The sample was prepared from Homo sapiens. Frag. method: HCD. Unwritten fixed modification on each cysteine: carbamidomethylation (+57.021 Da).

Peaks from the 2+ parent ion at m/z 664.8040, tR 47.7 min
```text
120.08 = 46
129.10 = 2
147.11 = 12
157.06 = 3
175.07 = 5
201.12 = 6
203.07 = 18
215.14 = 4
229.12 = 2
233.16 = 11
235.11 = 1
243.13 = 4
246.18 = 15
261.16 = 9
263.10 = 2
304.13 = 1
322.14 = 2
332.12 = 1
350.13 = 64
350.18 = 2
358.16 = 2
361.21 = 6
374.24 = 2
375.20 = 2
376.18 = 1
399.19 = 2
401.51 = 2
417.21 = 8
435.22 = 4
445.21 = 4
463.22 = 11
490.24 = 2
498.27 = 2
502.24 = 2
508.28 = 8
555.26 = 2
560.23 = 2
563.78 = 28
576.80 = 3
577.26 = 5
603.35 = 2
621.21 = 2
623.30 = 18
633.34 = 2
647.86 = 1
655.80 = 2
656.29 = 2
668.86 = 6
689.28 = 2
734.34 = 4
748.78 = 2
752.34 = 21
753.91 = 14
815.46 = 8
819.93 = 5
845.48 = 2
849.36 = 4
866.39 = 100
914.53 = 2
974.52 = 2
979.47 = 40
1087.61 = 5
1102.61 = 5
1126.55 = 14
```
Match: SDFLNEDFDVK
Certainty: almost certain
Mods: none
Molecular formula: C59H85N13O22
Theoretical neutral mass: 1327.5932 Da
Error: +0.2 ppm
Share of listed intensity explained: 82%
Backbone bonds with an ion: 9 of 10
Source protein: Conserved oligomeric Golgi complex subunit 5 (COG5, Q9UP83)
Measured neutral mass: 1327.593 Da
Order taken from the database: S1-D2
Fragment matches:
| m/z | ion |
|---|---|
| 120.08 | Imm-F |
| 129.10 | y1-18 |
| 147.11 | y1 |
| 175.07 | a2 |
| 203.07 | b2 |
| 233.16 | internal FL-28 |
| 235.11 | internal DF-28 |
| 246.18 | y2 |
| 261.16 | internal FL |
| 263.10 | internal DF |
| 322.14 | a3 |
| 332.12 | b3-18 |
| 350.13 | b3 |
| 361.21 | y3 |
| 375.20 | internal FLN |
| 376.18 | internal DFL |
| 435.22 | a4 |
| 445.21 | b4-18 |
| 463.22 | b4 |
| 490.24 | y8^2+ |
| 508.28 | y4 |
| 555.26 | y9-17^2+ |
| 560.23 | b5-17 |
| 563.78 | y9^2+ |
| 577.26 | b5 |
| 623.30 | y5 |
| 655.80 | precursor-18^2+ |
| 656.29 | precursor-17^2+ |
| 689.28 | b6-17 |
| 734.34 | y6-18 |
| 752.34 | y6 |
| 849.36 | y7-17 |
| 866.39 | y7 |
| 979.47 | y8 |
| 1126.55 | y9 |